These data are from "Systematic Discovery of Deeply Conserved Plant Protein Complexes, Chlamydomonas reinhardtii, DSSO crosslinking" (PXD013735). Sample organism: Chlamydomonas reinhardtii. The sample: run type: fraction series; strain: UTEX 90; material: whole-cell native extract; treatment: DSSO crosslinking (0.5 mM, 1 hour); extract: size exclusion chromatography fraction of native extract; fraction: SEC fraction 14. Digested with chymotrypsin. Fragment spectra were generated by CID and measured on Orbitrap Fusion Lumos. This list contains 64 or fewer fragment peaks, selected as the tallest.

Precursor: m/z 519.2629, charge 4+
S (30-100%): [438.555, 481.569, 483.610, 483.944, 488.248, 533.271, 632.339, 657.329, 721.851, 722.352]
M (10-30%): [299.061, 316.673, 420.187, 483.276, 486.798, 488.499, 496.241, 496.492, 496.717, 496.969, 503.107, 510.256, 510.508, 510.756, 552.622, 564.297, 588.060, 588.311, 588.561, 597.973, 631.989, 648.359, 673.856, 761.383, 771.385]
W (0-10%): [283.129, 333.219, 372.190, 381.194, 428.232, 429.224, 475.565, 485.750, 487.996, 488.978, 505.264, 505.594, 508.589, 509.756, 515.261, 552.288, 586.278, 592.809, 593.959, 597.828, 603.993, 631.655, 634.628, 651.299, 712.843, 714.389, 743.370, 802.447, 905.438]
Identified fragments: {"283.129": "y2 +TY", "420.187": "y3 +H", "533.271": "y4 +L", "632.339": "y5 +V", "316.673": "y5²⁺", "761.383": "y6 +E", "381.194": "y6²⁺", "564.297": "b10²⁺", "592.809": "b11²⁺ +G", "657.329": "b12²⁺ +E", "438.555": "b12³⁺", "721.851": "b13²⁺ +E", "481.569": "b13³⁺", "771.385": "b14²⁺ +V", "552.288": "b15³⁺ +L", "597.973": "b16³⁺ +H", "631.655": "b17³⁺ +T", "515.261": "y4-H2O", "372.190": "y6-H2O²⁺", "712.843": "b13-H2O²⁺", "552.622": "b15³⁺+i", "631.989": "b17³⁺+i", "722.352": "b13²⁺+i"}
Matches: {"VM(ox)RADKPIAEGEEVLHTY": "98%"}
Modified residues: oxidation on M2 | Monoisotopic mass: 2073.0201 Da | Bonds covered: 8 of 17 | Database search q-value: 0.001 | Taxon: Chlamydomonas reinhardtii | Measured neutral mass: 2073.022 Da